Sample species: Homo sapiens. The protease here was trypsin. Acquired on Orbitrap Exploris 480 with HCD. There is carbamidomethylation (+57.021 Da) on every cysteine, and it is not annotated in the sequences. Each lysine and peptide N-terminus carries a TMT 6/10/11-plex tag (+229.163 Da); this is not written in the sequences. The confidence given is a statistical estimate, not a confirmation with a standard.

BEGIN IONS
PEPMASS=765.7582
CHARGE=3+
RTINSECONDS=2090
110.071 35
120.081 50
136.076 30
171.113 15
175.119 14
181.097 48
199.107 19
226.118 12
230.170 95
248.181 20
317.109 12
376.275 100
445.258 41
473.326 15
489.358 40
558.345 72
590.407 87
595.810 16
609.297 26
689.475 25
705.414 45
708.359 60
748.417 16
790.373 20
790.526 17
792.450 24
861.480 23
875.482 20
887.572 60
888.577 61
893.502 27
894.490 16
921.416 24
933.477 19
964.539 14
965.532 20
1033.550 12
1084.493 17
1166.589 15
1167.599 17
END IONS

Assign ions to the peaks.
120.081 is F immonium; 171.113 is int. PT-28; 181.097 is int. PT-18; 199.107 is int. PT; 226.118 is int. QP; 230.170 is intact tag; 317.109 is int. SDN; 376.275 is y(1); 445.258 is b(2); 489.358 is y(2); 558.345 is b(3); 590.407 is y(3); 689.475 is y(4); 705.414 is b(4); 790.526 is y(5); 792.450 is b(5); 875.482 is b(6)-18; 887.572 is y(6); 888.577 is y(6)+i; 893.502 is b(6); 964.539 is b(7); 1033.550 is b(8)-18; 1166.589 is b(9); 1167.599 is b(9)+i

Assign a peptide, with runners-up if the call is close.
- SQIFSTASDNQPTVTIK [confident, 99%]

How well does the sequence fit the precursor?
With a calculated m/z of 765.7581, the error comes to +0.2 ppm.

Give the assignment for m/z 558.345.
m/z 558.345 = b(3); the first 3 residues (SQI), charge 1+.

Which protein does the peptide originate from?
Endoplasmic reticulum chaperone BiP (HSPA5, P11021), residues 448 to 464.